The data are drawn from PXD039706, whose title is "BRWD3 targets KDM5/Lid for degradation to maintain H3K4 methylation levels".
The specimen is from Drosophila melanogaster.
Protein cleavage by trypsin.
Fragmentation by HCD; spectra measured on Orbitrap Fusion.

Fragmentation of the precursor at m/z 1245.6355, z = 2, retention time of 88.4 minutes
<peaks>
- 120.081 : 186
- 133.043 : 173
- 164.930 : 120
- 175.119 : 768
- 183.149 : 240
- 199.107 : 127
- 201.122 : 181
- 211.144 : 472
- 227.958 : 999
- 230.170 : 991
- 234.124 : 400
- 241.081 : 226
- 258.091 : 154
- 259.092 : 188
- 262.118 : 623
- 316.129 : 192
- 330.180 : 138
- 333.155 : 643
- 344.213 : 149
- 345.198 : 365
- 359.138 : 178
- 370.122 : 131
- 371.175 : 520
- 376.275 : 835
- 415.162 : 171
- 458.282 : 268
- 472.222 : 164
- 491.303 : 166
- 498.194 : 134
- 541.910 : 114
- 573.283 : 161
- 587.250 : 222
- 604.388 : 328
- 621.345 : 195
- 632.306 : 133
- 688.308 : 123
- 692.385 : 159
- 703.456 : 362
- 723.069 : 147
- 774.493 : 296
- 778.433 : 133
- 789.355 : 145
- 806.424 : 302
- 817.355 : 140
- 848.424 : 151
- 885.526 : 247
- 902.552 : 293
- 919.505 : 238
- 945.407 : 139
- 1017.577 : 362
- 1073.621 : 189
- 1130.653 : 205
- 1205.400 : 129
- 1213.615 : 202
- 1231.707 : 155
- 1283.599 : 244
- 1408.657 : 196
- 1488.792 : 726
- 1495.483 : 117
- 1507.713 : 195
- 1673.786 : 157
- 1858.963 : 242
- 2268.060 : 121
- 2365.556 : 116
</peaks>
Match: NFAADLPLC(cam)PC(cam)TLDQAVLDK(tmt) 99%
PTMs: carbamidomethylation on C9, carbamidomethylation on C11 and a TMT 6/10/11-plex tag on K20
Elemental formula: C106[13C]4H177N26[15N]O34S2
Calculated monoisotopic mass: 2489.2497 Da
Matched intensity: 50%
Bond coverage: 13 of 19
Source protein: Protein mesh (mesh, Q0KHY3)
Location: 676-695
Taxon: Drosophila melanogaster
Stretches of unproven order: N1-F2, A4-L6, P7-C9, P10-C11
Fragment assignments: Imm-F (120.081), Imm-C(cam) (133.043), intact tag (230.170), a2+ (234.124), b2+ (262.118), b3-NH3+ (316.129), b3+ (333.155), internal-PC(cam)T (359.138), internal-PLC(cam) (371.175), y1+ (376.275), internal-PC(cam)TL (472.222), y2+ (491.303), internal-PC(cam)TLD (587.250), y3+ (604.388), b6+ (632.306), y4+ (703.456), y5+ (774.493), y6-NH3+ (885.526), y6+ (902.552), y7+ (1017.577), y8+ (1130.653), y9+ (1231.707), y11+ (1488.792), y14+ (1858.963)